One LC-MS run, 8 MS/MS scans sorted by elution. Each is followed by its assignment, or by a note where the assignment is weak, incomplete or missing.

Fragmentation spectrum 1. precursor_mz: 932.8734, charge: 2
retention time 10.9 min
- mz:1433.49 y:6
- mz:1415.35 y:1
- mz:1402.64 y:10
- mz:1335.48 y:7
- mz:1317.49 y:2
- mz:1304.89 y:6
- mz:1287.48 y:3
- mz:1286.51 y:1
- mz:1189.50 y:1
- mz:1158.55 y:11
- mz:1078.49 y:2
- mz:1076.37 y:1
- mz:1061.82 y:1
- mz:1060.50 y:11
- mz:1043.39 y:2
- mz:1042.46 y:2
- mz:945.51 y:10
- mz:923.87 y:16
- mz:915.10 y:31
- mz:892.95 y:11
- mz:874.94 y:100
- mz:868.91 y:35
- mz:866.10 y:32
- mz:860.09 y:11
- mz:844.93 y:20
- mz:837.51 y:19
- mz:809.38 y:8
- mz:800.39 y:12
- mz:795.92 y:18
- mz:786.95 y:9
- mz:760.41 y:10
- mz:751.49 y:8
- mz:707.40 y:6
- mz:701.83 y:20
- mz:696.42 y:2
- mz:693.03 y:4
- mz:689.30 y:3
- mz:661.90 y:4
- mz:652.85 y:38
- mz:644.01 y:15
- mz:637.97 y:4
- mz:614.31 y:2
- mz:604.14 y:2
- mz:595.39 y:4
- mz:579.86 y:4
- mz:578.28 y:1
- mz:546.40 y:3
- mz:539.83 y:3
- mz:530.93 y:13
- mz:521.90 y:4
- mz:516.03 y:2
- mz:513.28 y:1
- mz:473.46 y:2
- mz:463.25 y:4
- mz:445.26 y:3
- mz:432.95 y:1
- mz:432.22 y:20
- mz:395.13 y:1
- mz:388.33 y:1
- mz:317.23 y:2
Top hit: (tmt)-SDNSRS(ph)SDEDSQATG
Assignment confidence: weak
Next best: (tmt)-SDNSRSS(ph)DEDSQATG (very weak); (tmt)-SDNS(ph)RSSDEDSQATG (very weak)
Peak identities for the leading candidate: b1 317.23; b2 432.22; y5-H2O 445.26; y5 463.25; b8-H3PO4++ 530.93; b3 546.40; y6 578.28; b8++ 579.86; b9-H3PO4++ 595.39; b10-H3PO4++ 652.85; y7-H2O 689.30; b11-H3PO4++ 696.42; b10++ 701.83; y7 707.40; b12-H3PO4++ 760.41; b13-H3PO4++ 795.92; b12++ 809.38; b13++ 844.93; parent-H2O++ 923.87; b7-H3PO4 945.51; b8-H3PO4 1060.50; b8 1158.55; b9-H3PO4 1189.50; b9 1287.48; y13-H3PO4 1335.48; b10 1402.64; y13 1433.49

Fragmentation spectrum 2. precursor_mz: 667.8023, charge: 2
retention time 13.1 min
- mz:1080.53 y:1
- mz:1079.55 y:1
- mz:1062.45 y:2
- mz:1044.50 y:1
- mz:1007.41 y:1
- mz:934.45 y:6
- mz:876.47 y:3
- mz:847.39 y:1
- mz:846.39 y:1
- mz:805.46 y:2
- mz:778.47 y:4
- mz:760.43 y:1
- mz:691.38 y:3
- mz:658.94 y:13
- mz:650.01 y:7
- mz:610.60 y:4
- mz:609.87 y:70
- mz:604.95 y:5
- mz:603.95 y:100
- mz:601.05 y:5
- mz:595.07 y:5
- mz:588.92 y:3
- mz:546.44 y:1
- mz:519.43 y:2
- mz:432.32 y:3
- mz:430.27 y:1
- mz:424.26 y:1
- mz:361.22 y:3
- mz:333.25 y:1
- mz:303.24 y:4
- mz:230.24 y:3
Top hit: (tmt)-MASATSS(ph)SQR
Assignment confidence: weak
Next best: (tmt)-MASATSSS(ph)QR (very weak); (tmt)-MASATS(ph)SSQR (very weak)
Peak identities for the leading candidate: y2 303.24; a1 333.25; b1 361.22; b2 432.32; y5-H3PO4 546.44; parent-H2O++ 658.94; b5 691.38; b6-H2O 760.43; b6 778.47; y8-H3PO4 805.46; b7-H3PO4 847.39; y9-H3PO4 876.47; b8-H3PO4 934.45

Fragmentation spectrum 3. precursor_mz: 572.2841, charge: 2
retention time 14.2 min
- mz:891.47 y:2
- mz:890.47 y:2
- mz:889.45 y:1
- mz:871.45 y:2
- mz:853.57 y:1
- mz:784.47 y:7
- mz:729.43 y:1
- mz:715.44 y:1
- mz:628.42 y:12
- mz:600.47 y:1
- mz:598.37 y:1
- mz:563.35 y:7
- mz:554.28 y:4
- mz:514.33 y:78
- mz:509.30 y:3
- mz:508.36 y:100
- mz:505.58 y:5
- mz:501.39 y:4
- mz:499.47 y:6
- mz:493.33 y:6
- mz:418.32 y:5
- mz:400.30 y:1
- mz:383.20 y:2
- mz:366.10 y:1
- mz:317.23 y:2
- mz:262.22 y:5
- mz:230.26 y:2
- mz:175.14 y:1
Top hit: (tmt)-STPISS(ph)SR
Assignment confidence: moderate
Next best: (tmt)-STPISSS(ph)R (very weak)
Peak identities for the leading candidate: y1 175.14; y2 262.22; b1 317.23; b2-H2O 400.30; parent-H2O++ 563.35; b4 628.42; b5 715.44; y7-H3PO4 729.43; b6-H3PO4 784.47; b7-H3PO4 871.45

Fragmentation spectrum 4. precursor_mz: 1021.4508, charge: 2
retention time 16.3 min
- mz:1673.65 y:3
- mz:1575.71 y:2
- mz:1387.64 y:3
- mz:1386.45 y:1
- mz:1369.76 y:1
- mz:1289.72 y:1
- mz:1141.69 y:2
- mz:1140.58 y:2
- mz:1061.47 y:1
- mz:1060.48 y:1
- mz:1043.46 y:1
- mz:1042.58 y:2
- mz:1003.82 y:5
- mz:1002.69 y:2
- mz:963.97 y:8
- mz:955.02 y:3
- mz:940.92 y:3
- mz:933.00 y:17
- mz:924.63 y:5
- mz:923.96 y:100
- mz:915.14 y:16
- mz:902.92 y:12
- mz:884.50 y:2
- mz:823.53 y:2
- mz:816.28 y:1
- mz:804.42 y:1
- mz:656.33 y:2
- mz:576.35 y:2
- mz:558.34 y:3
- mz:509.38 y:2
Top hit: (tmt)-S(ph)GSDAGEARPPTPAS(ph)PR
Assignment confidence: weak
Next best: (tmt)-SGSDAGEARPPT(ph)PAS(ph)PR (very weak); (tmt)-SGS(ph)DAGEARPPTPAS(ph)PR (very weak); (tmt)-S(ph)GSDAGEARPPT(ph)PASPR (very weak)
Peak identities for the leading candidate: y5-H3PO4 509.38; b4-H3PO4 558.34; y8-H3PO4 804.42; b9-H3PO4 1042.58; b9-H3PO4 isotope 1043.46; b9 1140.58

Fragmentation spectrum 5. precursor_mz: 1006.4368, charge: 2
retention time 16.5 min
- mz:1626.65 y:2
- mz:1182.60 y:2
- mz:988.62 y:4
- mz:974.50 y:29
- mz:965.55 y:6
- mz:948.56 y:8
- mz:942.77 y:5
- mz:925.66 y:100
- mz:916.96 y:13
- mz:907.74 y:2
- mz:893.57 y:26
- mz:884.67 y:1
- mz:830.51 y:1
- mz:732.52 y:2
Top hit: (tmt)-EQM(ox)M(ox)NSSIS(ph)SGSGSLR
Assignment confidence: very weak
Next best: (tmt)-EQM(ox)M(ox)NSSISSGSGS(ph)LR (very weak); (tmt)-EQM(ox)M(ox)NSSISSGS(ph)GSLR (very weak); (tmt)-EQM(ox)M(ox)NSSISS(ph)GSGSLR (very weak)
Peak identities for the leading candidate: y8-H3PO4 732.52; b6-NH3 965.55; b8 1182.60; b14-H3PO4 1626.65

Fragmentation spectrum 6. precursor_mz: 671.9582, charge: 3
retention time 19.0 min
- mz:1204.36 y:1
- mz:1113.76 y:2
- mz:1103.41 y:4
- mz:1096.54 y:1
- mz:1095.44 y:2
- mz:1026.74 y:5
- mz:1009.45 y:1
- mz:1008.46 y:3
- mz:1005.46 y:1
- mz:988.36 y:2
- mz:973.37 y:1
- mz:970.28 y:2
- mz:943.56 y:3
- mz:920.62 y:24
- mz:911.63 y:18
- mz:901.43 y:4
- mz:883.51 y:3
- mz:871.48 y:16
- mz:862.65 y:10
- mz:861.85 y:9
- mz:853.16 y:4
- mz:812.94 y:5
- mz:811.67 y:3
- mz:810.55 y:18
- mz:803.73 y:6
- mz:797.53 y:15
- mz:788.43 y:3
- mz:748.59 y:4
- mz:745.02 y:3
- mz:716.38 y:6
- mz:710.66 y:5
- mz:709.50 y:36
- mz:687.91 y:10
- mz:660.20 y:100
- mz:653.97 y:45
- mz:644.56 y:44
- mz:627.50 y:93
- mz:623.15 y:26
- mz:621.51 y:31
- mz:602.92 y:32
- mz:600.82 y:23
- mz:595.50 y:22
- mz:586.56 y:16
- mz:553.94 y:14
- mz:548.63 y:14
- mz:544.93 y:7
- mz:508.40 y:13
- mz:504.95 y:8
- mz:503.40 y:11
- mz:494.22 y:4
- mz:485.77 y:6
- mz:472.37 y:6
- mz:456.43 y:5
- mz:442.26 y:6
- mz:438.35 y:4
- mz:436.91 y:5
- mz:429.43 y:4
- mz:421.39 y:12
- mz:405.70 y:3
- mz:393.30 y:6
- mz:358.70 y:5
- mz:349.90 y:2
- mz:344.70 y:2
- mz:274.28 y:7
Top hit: (tmt)-GSDGS(ph)TSSDTTSNSFVR
Assignment confidence: moderate
Next best: (tmt)-GS(ph)DGSTSSDTTSNSFVR (very weak)
Peak identities for the leading candidate: y2 274.28; y3 421.39; y8++ 456.43; b8-H2O++ 485.77; b9-H3PO4++ 503.40; y9-H2O++ 504.95; y4 508.40; b10-H3PO4++ 553.94; y11++ 600.82; b10++ 602.92; b11-H2O++ 644.56; b12-H2O++ 687.91; y6 709.50; y6 isotope 710.66; b6-H3PO4 716.38; b13-H2O++ 745.02; b14-H3PO4++ 748.59; b14-H2O++ 788.43; b14++ 797.53; y7 810.55; y7 isotope 811.67; b7-H2O 883.51; b7 901.43; y8 or b16-H2O++ 911.63; b16++ 920.62; b9-H3PO4 1005.46; y9 1026.74; b9 1103.41

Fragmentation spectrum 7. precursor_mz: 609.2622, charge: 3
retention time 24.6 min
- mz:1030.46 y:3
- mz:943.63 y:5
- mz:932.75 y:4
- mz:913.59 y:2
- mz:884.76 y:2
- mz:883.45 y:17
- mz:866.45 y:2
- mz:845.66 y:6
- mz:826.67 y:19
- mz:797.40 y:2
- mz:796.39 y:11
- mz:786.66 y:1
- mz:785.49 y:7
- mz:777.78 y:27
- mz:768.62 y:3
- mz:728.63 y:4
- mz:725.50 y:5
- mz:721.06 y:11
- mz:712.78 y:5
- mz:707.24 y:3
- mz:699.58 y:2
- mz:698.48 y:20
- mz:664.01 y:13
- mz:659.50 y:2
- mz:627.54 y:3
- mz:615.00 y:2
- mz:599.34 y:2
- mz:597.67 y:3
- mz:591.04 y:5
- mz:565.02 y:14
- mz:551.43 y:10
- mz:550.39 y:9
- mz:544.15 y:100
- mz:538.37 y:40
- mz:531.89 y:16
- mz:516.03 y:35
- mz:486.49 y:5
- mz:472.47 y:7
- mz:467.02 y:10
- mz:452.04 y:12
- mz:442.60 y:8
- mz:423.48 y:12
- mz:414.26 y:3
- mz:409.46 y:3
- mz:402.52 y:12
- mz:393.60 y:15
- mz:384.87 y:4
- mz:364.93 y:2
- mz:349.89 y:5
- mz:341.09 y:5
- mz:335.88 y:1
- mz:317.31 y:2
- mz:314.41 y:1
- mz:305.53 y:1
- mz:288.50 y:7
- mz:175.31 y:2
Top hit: (tmt)-SPS(ph)GSAFGS(ph)QENLR
Assignment confidence: weak
Next best: (tmt)-S(ph)PSGSAFGS(ph)QENLR (very weak); (tmt)-SPSGS(ph)AFGS(ph)QENLR (very weak)
Peak identities for the leading candidate: y1 175.31; y2 288.50; y6-H3PO4++ 364.93; y7-H3PO4++ 393.60; y3 402.52; b7-H3PO4++ 423.48; y7++ 442.60; b8-H3PO4++ 452.04; y8-H3PO4++ 467.02; b7++ 472.47; y8++ 516.03; y9++ 551.43; b5-H3PO4 627.54; y5 659.50; b11-H3PO4++ 664.01; b12-H3PO4++ 721.06; b5 725.50; y6-H3PO4 728.63; a6 768.62; b13-H3PO4++ 777.78; y7-H3PO4 785.49; y7-H3PO4 isotope 786.66; b6 796.39; b6 isotope 797.40; y6 or b13++ 826.67; b7-H3PO4 845.66; y7 883.45; y8-H3PO4 932.75; b7 943.63

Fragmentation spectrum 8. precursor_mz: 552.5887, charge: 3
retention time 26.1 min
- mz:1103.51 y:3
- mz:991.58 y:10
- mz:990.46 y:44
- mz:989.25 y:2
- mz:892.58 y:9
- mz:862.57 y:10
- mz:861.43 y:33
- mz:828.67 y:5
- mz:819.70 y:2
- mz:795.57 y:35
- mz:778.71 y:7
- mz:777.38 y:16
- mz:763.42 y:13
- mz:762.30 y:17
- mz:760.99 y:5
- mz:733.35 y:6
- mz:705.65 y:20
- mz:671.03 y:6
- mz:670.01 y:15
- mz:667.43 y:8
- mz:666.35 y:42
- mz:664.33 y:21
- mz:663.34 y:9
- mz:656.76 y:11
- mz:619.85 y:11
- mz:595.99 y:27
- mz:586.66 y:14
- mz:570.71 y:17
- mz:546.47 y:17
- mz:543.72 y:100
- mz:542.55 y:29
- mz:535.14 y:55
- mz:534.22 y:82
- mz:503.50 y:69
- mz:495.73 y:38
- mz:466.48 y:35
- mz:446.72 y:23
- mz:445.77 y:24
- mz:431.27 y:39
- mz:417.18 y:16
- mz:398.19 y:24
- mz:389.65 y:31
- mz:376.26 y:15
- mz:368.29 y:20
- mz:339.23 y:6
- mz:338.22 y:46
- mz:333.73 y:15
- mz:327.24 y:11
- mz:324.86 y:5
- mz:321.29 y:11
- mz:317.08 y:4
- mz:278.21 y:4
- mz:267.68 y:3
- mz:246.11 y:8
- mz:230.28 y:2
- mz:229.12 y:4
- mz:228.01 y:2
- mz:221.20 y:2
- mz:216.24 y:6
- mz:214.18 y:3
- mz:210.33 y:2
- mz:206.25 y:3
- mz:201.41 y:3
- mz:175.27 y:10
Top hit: (tmt)-SDS(ph)YVELSQYR
Assignment confidence: strong
Next best: (tmt)-S(ph)DSYVELSQYR (very weak)
Modified residues: a TMT 6/10/11-plex tag on the N-terminus and phosphorylation on S3; Monoisotopic mass: 1654.7443 Da; Precursor error: -0.0 ppm; Share of listed intensity explained: 46%; Bond coverage: 7 of 10
Peak identities for the leading candidate: y1 175.27; y2-NH3 321.29; y5-H2O++ 324.86; y5++ 333.73; y2 338.22; y6++ 398.19; b5++ 431.27; y3 466.48; b6++ 495.73; b7-H3PO4++ 503.50; b8++ 595.99; b4-H3PO4 664.33; y5 666.35; y5 isotope 667.43; b4 762.30; y6 795.57; b5 861.43; b5 isotope 862.57; b6 990.46; b6 isotope 991.58; b7 1103.51

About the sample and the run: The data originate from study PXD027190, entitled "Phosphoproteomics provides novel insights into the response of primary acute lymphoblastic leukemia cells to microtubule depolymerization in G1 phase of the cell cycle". The analysed material came from Homo sapiens. Sample details: strain: ALL-5 primary acute lymphoblastic leukemia cells; material: cells (G1 phase, elutriated); health: acute lymphoblastic leukemia; medium: Iscove's Modified Dulbecco's Medium with supplements; extract: phosphopeptide enriched (TiO2 and Fe-NTA). Peptides were generated by digestion with trypsin. Acquisition instrument: Orbitrap Fusion Lumos. Low-resolution MS/MS; allow 0.5 m/z on fragment masses.